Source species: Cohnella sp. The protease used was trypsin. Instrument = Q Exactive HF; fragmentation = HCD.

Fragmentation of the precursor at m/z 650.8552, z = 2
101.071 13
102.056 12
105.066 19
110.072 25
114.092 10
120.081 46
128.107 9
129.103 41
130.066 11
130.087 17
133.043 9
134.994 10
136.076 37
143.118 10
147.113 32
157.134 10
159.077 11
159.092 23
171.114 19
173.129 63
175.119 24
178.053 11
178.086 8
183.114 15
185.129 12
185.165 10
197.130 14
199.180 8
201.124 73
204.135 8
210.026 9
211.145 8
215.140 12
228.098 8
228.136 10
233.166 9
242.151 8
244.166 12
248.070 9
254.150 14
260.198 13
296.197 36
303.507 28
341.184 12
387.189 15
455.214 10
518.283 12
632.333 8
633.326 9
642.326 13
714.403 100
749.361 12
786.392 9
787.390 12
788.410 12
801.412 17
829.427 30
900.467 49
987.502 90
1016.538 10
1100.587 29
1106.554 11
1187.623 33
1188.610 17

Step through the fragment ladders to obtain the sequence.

The precursor's neutral mass is 1299.696 Da, given m/z 650.8552 and charge 2+.

y series, read from the C-terminus, beginning at water plus a proton (19.018):
y1 147.113: +128.095 = K
y2 260.198: +113.085 = L/I
y4 518.283: +258.085 = a mass that would fit E + E
y6 714.403: +196.120 = possibly P + V
y7 829.427: +115.024 = D
y8 900.467: +71.040 = A
y9 987.502: +87.035 = S
y10 1100.587: +113.085 = L/I
y11 1187.623: +87.036 = S
Subtracting the last y ion from MH+: 113.08 = L/I

Reading, N- to C-terminus: LSLSAD(196.120 Da)(258.085 Da)LK (unresolved stretches are given as masses). Mass does not tell L from I, so L stands for either.

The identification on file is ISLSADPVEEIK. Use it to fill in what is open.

PV accounts for the 196.120 gap (calc. 196.121).
EE accounts for the 258.085 gap (calc. 258.085).
Whole peptide: calculated 1299.692 Da, measured 1299.696.

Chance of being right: 0.99
Annotation: {"imm. E": 102.056, "y1-H2O+": 129.103, "y1-NH3+": 130.087, "y1+": 147.113, "SA internal": 159.077, "a2+": 173.129, "b2-H2O+": 183.114, "PV internal": 197.130, "b2+": 201.124, "y2+": 260.198, "b3-H2O+": 296.197, "LSAD internal": 387.189, "PVEE internal": 455.214, "y4+": 518.283, "y6+": 714.403, "y7+": 829.427, "y8+": 900.467, "y9+": 987.502, "y10+": 1100.587, "y11+": 1187.623}